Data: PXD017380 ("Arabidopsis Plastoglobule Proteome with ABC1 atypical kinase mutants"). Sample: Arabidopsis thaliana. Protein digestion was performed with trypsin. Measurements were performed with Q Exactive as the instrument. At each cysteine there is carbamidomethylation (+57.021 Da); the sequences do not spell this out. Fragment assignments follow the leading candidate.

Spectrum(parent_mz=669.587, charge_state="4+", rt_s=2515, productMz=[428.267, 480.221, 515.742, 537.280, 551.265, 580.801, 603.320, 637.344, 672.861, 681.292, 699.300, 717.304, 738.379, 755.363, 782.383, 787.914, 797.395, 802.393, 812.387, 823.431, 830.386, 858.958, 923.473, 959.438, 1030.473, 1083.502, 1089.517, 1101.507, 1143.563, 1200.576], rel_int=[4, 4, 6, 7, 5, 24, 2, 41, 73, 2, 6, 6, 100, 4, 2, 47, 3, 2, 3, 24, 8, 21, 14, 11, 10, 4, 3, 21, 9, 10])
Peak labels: [(428.267, "y4+"), (537.280, "y9++"), (580.801, "y10++ +S"), (637.344, "y11++ +I"), (672.861, "y12++ +A"), (738.379, "y13++ +M"), (787.914, "y14++ +V"), (823.431, "y15++ +A"), (858.958, "y16++ +A"), (923.473, "y17++ +E"), (717.304, "b7+"), (830.386, "b8+ +I"), (959.438, "b9+ +E"), (480.221, "b9++"), (1030.473, "b10+ +A"), (515.742, "b10++"), (1101.507, "b11+ +A"), (551.265, "b11++"), (1200.576, "b12+ +V"), (782.383, "b22+++"), (1143.563, "y10-NH3+"), (699.300, "b7-H2O+"), (812.387, "b8-H2O+"), (1083.502, "b11-H2O+"), (802.393, "a8+")]
Putative peptide: EKGEDASIEAAVMAISSCLREPVGR
Estimated probability: 0.99
PTMs: only the fixed ones
Monoisotopic mass: 2674.3055 Da
Intensity explained: 97%
Measured neutral mass: 2674.319 Da